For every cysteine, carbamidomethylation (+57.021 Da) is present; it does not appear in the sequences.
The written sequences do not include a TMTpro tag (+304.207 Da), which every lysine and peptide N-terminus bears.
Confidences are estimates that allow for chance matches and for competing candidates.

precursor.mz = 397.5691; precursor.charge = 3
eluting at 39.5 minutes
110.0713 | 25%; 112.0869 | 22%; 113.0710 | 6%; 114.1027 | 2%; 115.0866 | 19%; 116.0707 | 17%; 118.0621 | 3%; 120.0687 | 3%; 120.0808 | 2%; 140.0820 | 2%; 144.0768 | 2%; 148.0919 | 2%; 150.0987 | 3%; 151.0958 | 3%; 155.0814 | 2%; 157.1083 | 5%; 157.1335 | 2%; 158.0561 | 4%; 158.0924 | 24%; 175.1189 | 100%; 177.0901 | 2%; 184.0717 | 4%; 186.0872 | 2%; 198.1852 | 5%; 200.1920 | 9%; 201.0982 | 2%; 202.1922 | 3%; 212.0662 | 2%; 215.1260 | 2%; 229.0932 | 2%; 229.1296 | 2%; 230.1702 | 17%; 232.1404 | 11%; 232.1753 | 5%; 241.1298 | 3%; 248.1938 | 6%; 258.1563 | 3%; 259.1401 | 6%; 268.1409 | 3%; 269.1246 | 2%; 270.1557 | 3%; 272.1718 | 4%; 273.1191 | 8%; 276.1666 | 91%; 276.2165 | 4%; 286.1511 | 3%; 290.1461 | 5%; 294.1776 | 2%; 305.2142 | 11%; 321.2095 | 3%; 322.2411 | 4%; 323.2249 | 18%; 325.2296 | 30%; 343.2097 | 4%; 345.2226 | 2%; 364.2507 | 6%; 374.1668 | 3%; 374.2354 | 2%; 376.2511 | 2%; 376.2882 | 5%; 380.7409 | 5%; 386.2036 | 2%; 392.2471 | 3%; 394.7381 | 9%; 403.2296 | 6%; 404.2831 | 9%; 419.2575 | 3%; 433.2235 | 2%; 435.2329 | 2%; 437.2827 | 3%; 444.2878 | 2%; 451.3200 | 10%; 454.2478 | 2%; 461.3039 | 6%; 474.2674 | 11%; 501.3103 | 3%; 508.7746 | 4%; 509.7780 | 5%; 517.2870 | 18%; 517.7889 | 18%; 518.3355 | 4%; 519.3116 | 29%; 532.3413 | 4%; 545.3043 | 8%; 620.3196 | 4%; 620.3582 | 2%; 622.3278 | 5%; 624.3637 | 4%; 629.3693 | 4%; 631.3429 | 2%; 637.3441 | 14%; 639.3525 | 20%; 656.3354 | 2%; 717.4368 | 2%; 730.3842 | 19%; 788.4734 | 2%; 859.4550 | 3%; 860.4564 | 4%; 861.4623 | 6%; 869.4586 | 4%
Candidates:
#1 RGQAALDR [very strong]
Modifications: only the fixed ones
Chemical formula: C43[13C]7H88N16[15N]2O15
Calculated monoisotopic mass: 1189.6852 Da
Mass error: +0.2 ppm
Matched intensity: 30%
From protein: Large ribosomal subunit protein uL13 (RPL13A, P40429)
Protein's organism: Homo sapiens
Ion assignments: 112.0869 is immonium R-NH3; 157.1083 is y1-H2O; 158.0924 is y1-NH3; 175.1189 is y1; 273.1191 is y2-NH3; 290.1461 is y2; 305.2142 is tag ion; 386.2036 is y3-NH3; 394.7381 is b5++; 403.2296 is y3; 474.2674 is y4; 501.3103 is b2-NH3; 518.3355 is b2; 545.3043 is y5; 629.3693 is b3-NH3; 656.3354 is y6-NH3; 717.4368 is b4; 730.3842 is y7; 788.4734 is b5

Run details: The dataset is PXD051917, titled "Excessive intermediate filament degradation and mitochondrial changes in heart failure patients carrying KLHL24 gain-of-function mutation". Sample source (organism): Homo sapiens. Proteins were subjected to digestion with trypsin. MS2 spectra: HCD, acquired on Orbitrap Exploris 480.